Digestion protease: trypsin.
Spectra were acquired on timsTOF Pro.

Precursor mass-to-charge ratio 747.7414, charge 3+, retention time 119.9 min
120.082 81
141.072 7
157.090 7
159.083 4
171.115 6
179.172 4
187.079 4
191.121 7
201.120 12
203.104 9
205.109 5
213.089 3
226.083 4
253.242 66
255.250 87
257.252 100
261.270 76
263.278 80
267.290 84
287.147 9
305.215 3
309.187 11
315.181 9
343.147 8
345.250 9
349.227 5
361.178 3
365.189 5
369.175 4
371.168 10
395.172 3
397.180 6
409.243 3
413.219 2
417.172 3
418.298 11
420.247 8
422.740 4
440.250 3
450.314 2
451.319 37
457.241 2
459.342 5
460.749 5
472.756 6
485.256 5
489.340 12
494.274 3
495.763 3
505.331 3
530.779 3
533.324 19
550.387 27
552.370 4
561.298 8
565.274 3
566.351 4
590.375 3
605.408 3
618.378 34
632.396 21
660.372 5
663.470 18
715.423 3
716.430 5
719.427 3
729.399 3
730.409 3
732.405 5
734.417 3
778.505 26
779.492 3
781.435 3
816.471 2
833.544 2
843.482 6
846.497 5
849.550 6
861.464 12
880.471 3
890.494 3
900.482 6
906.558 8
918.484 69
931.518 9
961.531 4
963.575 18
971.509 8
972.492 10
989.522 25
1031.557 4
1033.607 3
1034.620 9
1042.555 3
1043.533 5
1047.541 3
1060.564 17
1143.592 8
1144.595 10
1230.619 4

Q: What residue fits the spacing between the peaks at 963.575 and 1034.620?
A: They sit 71.045 apart, and that matches alanine (A) (residue mass 71.037).

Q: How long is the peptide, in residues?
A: It has 17 residues.

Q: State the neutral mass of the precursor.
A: (m/z − 1.00728) × 3 = 2240.202 Da.

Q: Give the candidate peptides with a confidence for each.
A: (+304.21)-IAEENGAAFAGGADLVK(+304.21) (90%)

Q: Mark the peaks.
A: y1+ at 451.32, y2+ at 550.39, y3+ at 663.47, y4+ at 778.51, y6+ at 906.56, y7+ at 963.58, y8+ at 1034.62, b1+ at 418.30, b2+ at 489.34, b3+ at 618.38, b5+ at 861.46, b6+ at 918.48, b7+ at 989.52, b8+ at 1060.56, b6-H2O+ at 900.48, b7-H2O+ at 971.51, b7-NH3+ at 972.49, b8-H2O+ at 1042.56, b8-NH3+ at 1043.53, a3+ at 590.38, a6+ at 890.49, a7+ at 961.53, imm F at 120.08, cleaved tag at 305.22